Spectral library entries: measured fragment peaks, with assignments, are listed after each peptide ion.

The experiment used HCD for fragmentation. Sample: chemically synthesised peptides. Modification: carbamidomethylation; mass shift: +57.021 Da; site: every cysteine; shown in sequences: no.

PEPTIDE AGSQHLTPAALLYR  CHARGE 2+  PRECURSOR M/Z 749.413
110.071 33 Imm-H
120.081 5
129.066 5 b2+
129.103 5
136.075 7 Imm-Y
164.082 5
175.119 22 y1+
198.087 6 b3-H2O+
215.113 9
216.097 9 b3+
221.103 10
223.156 13 internal HL-CO
233.125 8
240.135 10 internal PAA
249.098 9
251.150 22 internal HL
321.156 7 y2-NH3+
326.141 5
338.182 7 y2+
352.199 5 internal HLT
353.218 12 internal PAAL
435.208 5
436.194 7
451.268 5 y3+
453.221 37 a5+
463.206 5 b5-H2O+
466.302 6 internal PAALL
481.215 29 b5+
549.263 5
566.304 17 a6+
594.299 17 b6+
677.339 5 b7-H2O+
695.343 7 b7+
786.456 6 y7-NH3+
803.477 100 y7+
860.498 26
904.525 78 y8+
999.591 5 y9-H2O+
1017.609 64 y9+
1154.670 22 y10+
Reliability: 99%

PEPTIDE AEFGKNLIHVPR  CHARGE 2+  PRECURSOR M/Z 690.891
110.072 10 Imm-H
120.081 78 Imm-F
129.102 98
130.087 17
131.118 27
133.043 10
136.076 54
147.113 22
173.092 36 a2+
175.119 39 y1+
186.124 38 internal GK
201.087 46 b2+
225.123 13
226.119 32
237.134 12 internal HV
242.150 44
244.129 10
255.145 23 y2-NH3+
272.172 100 y2+
294.181 15
350.219 10 internal IHV
371.240 35 y3+
478.279 11 internal NLIH
508.299 81 y4+
517.318 15 y9++
590.851 19 y10++
594.336 15
621.383 58 y5+
647.313 11 b6+
734.468 49 y6+
757.399 10
813.411 11
814.421 51
848.511 92 y7+
973.444 10
976.603 16 y8+
977.473 40
1033.625 42 y9+
1140.546 60
1180.691 22 y10+
Reliability: 99%

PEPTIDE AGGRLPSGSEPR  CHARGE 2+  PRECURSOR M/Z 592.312
112.087 8 Imm-R-NH3
115.087 9
120.081 19
129.102 29
136.075 7
141.102 10
158.092 8 a3+
159.113 11
169.097 8
175.119 33 y1+
197.103 8
246.156 13
254.124 13
255.145 33 y2-NH3+
272.171 100 y2+
325.162 24 b4-NH3+
342.189 24 b4+
350.697 16
365.178 10 y7++
372.224 9
410.250 9
427.276 9 a5+
438.247 6 b5-NH3+
455.272 8 b5+
460.243 8
508.769 44
544.283 9
583.308 16 p-H2O++
583.805 17 p-NH3++
632.302 10 y6+
666.323 10
729.351 69 y7+
759.451 15
783.417 10 b9+
842.433 21 y8+
884.459 52 a10+
912.453 61 b10+
919.478 18
1016.530 24
1027.521 7
Reliability: 99%

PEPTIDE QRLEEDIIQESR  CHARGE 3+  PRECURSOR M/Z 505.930
175.119 6 y1+
199.180 2
201.123 2
241.081 2
242.150 4 internal IQ
245.124 3 y2-NH3+
251.125 6 y4-H2O++
260.130 2 y4++
262.151 21 y2+
268.140 2 b2-NH3+
285.167 2 b2+
316.672 5 y5++
373.182 2 y3-H2O+
377.180 9 b6-H2O++
386.185 8 b6++
391.194 22 y3+
420.220 2
428.731 3
484.216 2
501.241 9 y4-H2O+
502.227 16 y4-NH3+
510.268 3 b4-NH3+
519.252 88 y4+
527.294 6 b4+
597.300 3
615.310 2 y5-NH3+
632.336 53 y5+
639.308 2 b5-NH3+
656.337 5 b5+
699.381 2
745.421 4 y6+
753.353 7 b6-H2O+
754.340 9 b6-NH3+
771.363 100 b6+
856.446 2
860.442 2 y7+
866.436 4 b7-H2O+
884.448 42 b7+
969.532 2 a8+
997.528 4 b8+
Reliability: 99%

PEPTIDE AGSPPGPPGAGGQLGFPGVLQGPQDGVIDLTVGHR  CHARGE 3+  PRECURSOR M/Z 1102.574
283.140 3 internal QGP
313.150 3 b4+
369.199 5 y3+
449.214 3 b6-H2O+
467.224 8 b6+
495.291 3 internal PGVLQ
533.804 4 y10++
564.275 3 b7+
569.316 3 y5+
682.400 5 y6+
703.872 8 y13++
732.384 16 y14++
787.900 4 y15-NH3++
789.389 4 b10+
796.413 5 y15++
797.425 5 y7+
852.956 7 y16++
910.510 6 y8+
947.167 7
979.526 23 y19++
998.524 3
1024.871 3
1025.205 7
1030.876 100 y32+++
1053.882 5
1059.886 9 y33+++
1066.601 7 y10+
1081.579 4 y21++
1082.068 4
1096.568 9 p-H2O+++
1133.573 8
1259.166 5 y25++
1348.666 11 b16+
1371.719 5 y28++
1406.739 4 y13+
1420.246 12 y29++
1448.759 4 y30++
1463.757 8 y14+
1497.287 15 y31++
1498.770 3
Reliability: 99%